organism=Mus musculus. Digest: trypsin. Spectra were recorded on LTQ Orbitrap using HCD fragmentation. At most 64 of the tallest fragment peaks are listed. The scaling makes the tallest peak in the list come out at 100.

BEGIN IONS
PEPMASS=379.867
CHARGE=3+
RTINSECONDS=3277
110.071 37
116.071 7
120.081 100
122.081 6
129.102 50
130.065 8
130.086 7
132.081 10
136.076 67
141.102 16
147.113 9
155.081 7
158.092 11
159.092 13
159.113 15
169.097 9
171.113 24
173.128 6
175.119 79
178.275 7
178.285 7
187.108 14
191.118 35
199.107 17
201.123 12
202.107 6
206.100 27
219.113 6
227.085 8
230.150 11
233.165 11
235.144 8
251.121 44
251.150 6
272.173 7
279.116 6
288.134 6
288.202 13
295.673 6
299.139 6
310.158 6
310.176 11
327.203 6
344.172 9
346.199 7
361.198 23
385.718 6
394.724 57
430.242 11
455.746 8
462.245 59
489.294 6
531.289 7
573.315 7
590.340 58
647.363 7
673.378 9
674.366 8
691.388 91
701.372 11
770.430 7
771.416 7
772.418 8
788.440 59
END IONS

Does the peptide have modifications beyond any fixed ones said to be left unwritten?
The answer is no.

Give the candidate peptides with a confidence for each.
* MFAPTKTWR: 99%

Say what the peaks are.
  175.119 y1
  361.198 y2
  462.245 y3
  590.340 y4
  295.673 y4^2
  691.388 y5
  346.199 y5^2
  788.440 y6
  394.724 y6^2
  430.242 y7^2
  279.116 b2
  158.092 y1-NH3
  344.172 y2-NH3
  573.315 y4-NH3
  673.378 y5-H2O
  674.366 y5-NH3
  770.430 y6-H2O
  771.416 y6-NH3
  385.718 y6-H2O^2
  251.121 a2
  141.102 int(AP-CO)
  169.097 int(AP)
  171.113 int(PT-CO)
  191.118 int(FA-CO)
  199.107 int(PT)
  219.113 int(FA)
  230.150 int(TK)
  288.134 int(TW)
  327.203 int(PTK)
  120.081 imm(F)
  159.092 imm(W)

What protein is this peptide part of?
Large ribosomal subunit protein uL4 (Rpl4, Q9D8E6), residues 101 to 109.